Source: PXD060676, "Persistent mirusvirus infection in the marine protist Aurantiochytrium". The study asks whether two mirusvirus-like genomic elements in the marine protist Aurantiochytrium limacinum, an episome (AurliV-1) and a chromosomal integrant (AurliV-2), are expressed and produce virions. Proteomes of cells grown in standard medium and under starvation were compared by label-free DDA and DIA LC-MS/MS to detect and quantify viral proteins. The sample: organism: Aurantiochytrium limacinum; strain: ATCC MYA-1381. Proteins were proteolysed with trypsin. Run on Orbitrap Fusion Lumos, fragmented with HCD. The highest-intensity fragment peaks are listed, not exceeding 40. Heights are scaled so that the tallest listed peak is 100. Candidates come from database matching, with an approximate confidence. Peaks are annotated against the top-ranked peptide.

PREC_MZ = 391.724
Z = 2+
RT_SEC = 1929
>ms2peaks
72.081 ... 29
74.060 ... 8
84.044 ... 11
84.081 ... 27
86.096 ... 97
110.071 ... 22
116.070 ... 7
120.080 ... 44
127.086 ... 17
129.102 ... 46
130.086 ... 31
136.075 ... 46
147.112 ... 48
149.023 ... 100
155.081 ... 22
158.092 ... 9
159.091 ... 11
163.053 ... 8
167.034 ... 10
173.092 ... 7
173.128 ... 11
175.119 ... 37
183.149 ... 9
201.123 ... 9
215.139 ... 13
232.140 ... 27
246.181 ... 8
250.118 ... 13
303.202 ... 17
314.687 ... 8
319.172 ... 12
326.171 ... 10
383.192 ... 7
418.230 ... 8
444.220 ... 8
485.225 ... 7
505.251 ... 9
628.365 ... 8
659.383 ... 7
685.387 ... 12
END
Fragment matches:
147.112  y1 +K
246.181  y2 +V
303.202  y3 +G
418.230  y4 +D
628.365  y6 +PL
314.687  y6++
685.387  y7 +G
155.081  b2 +PG
129.102  y1-H2O
130.086  y1-NH3
127.086  a2
326.171  int. PLD
383.192  int. GPLD
72.081  imm V
84.081  imm K-NH3
86.096  imm L/I
Suggested sequence: PGPLDGVK 99%
Explained intensity: 47%
Bonds covered: 6 of 7
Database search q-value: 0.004
Measured neutral mass: 781.433 Da
Order taken from the database: P3-L4